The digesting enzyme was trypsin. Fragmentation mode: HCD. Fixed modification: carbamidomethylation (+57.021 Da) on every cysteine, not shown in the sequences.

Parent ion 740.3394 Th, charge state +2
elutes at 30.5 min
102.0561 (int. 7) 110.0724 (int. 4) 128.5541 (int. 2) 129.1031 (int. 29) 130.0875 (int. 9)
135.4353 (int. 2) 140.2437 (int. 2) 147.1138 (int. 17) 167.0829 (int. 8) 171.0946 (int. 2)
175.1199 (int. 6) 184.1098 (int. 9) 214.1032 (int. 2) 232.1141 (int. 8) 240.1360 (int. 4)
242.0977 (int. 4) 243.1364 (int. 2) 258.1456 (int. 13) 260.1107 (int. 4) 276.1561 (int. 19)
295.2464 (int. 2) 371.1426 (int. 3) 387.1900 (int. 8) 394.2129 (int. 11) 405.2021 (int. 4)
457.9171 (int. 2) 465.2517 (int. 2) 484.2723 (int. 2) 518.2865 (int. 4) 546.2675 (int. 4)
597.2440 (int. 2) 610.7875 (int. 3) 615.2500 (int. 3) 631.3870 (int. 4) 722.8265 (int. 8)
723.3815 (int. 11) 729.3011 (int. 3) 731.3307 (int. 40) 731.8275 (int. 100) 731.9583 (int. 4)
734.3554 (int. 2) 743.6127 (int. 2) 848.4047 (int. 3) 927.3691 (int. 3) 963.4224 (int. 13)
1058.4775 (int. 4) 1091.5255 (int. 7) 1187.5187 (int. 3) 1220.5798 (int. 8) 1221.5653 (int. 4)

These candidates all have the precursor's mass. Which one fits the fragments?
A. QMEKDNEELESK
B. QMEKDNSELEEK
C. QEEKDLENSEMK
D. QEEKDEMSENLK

QMEKDNSELEEK, option B. Per candidate, the matched b and y ions number 9 for A, 12 for B, 1 for C and 1 for D.

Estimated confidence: 99%
Annotated peaks:
* 102.0561 = Imm-E
* 129.1031 = y1-18
* 130.0875 = y1-17
* 147.1138 = y1
* 232.1141 = a2
* 242.0977 = b2-18
* 243.1364 = internal EL
* 258.1456 = y2-18
* 260.1107 = b2
* 276.1561 = y2
* 371.1426 = b3-18
* 387.1900 = y3-18
* 405.2021 = y3
* 518.2865 = y4
* 546.2675 = y9^2
* 610.7875 = y10^2
* 615.2500 = b5-17
* 729.3011 = b6-17
* 731.3307 = precursor-18^2
* 731.8275 = precursor-17^2
* 734.3554 = y6
* 848.4047 = y7
* 963.4224 = y8
* 1091.5255 = y9
* 1220.5798 = y10